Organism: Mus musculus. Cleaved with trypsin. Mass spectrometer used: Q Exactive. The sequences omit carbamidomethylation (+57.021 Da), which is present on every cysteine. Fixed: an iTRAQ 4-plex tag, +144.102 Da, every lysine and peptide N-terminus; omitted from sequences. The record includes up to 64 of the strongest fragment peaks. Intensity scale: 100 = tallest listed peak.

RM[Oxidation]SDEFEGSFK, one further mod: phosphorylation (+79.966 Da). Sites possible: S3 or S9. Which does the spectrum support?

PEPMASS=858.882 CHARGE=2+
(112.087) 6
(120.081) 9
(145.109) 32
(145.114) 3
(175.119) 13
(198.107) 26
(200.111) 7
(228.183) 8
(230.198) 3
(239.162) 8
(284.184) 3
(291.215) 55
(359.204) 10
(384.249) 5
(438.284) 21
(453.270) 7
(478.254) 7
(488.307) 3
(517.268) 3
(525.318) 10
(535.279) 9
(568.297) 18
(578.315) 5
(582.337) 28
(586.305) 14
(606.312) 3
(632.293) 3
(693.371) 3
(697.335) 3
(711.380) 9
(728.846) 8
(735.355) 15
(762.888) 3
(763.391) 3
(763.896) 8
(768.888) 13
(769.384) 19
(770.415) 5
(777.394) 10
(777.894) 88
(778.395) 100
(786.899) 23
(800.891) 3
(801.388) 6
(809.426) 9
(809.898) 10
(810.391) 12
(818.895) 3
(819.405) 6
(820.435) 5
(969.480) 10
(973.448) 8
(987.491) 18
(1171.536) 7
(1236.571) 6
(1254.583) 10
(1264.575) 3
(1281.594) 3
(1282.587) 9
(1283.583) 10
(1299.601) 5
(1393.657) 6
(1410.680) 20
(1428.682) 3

The peptide is RM[Oxidation]S[Phospho]DEFEGSFK, with the modification on S3. Compatible with y(3) at 525.318, y(4) at 582.337 and y(7) at 987.491: S3. Not compatible: S9.

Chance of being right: 99%
Identified fragments:
  112.087 R-NH3 immonium
  120.081 F immonium
  145.109 intact tag
  291.215 y(1)
  384.249 b(2)-CH4SO
  438.284 y(2)
  517.268 b(3)-H3PO4
  525.318 y(3)
  582.337 y(4)
  632.293 b(4)-H3PO4
  693.371 y(5)-H2O
  711.380 y(5)
  809.898 precursor-H3PO4++
  969.480 y(7)-H2O
  987.491 y(7)
  1171.536 y(9)-H3PO4